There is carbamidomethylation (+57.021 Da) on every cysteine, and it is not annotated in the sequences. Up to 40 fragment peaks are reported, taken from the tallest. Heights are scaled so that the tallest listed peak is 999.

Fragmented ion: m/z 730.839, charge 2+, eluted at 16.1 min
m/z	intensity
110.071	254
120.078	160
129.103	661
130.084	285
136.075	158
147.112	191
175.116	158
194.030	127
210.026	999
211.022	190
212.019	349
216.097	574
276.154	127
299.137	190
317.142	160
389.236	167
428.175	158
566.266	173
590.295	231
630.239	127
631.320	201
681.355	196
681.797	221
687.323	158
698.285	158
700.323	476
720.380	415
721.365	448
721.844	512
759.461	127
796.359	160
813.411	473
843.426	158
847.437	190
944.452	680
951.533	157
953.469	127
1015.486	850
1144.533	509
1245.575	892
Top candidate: SQTEAMLEDTHAK - 0.99
Molecular formula: C59H97N17O24S; Theoretical neutral mass: 1459.6613 Da; Explained intensity: 52%
Annotated peaks:
147.112 y1+
700.323 y6+
813.411 y7+
944.452 y8+
1015.486 y9+
1144.533 y10+
1245.575 y11+
687.323 y12++
216.097 b2+
317.142 b3+
129.103 y1-H2O+
130.084 y1-NH3+
299.137 b3-H2O+
428.175 b4-H2O+
110.071 H immonium

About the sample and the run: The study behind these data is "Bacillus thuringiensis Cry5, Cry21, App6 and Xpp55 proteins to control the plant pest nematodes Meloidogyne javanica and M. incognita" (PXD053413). The biological source of the sample is Bacillus thuringiensis. Proteins were subjected to digestion with trypsin. Spectra from TripleTOF 6600.